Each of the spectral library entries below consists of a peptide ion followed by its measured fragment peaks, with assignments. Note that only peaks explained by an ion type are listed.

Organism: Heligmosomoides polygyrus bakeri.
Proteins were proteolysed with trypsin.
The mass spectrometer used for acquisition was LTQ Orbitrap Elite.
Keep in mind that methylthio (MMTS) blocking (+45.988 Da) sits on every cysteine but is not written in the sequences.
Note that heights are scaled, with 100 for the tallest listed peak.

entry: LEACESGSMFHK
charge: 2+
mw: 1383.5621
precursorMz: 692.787
peaks:
  110.071: 4  # imm(H)
  147.112: 7  # y1
  193.046: 7  # internal-AC-CO
  215.139: 76  # a2
  221.041: 8  # internal-AC
  243.134: 100  # b2
  266.161: 6  # y2-H2O
  284.171: 23  # y2
  296.158: 1  # b3-H2O
  314.171: 33  # b3
  332.074: 1  # internal-EAC-H2O
  350.084: 7  # internal-EAC
  366.079: 1  # internal-CES
  397.188: 2  # y7++
  431.241: 10  # y3
  435.173: 4  # a4
  437.119: 1  # internal-ACES
  452.702: 4  # y8-H2O++
  461.705: 4  # y8++
  463.167: 3  # b4
  479.127: 2  # internal-EACE
  536.208: 9  # y9++
  571.727: 20  # y10++
  592.212: 2  # b5
  627.242: 10  # y11-H2O++
  636.247: 10  # y11++
  649.315: 5  # y5
  683.784: 2  # precursor-H2O++
  688.327: 1  # y6-H2O
  706.335: 20  # y6
  775.348: 3  # y7-H2O
  793.367: 41  # y7
  904.399: 6  # y8-H2O
  922.409: 26  # y8
  1053.395: 3  # y9-H2O
  1071.405: 39  # y9
  1124.427: 6  # y10-H2O
  1142.442: 70  # y10
  1238.469: 2  # b11
  1253.473: 3  # y11-H2O
  1271.486: 10  # y11
Confidence: 99%

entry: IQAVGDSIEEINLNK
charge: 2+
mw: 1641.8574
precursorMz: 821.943
peaks:
  147.112: 4  # y1
  214.155: 6  # a2
  225.122: 19  # b2-NH3
  242.150: 100  # b2
  261.156: 12  # y2
  272.124: 2  # internal-VGD
  299.171: 7  # internal-QAV
  313.187: 85  # b3
  343.161: 3  # internal-AVGD
  374.240: 5  # y3
  384.258: 11  # a4
  412.257: 12  # b4
  430.231: 1  # y7++
  469.278: 2  # b5
  488.284: 20  # y4
  601.361: 10  # y5
  730.414: 9  # y6
  756.391: 13  # y14-H2O++
  765.399: 4  # y14++
  812.925: 5  # precursor-H2O++
  841.450: 2  # y7-H2O
  859.455: 20  # y7
  972.543: 8  # y8
  1059.569: 16  # y9
  1174.595: 12  # y10
  1231.617: 74  # y11
  1330.686: 31  # y12
  1401.721: 63  # y13
  1512.737: 4  # y14-NH3
Confidence: 90%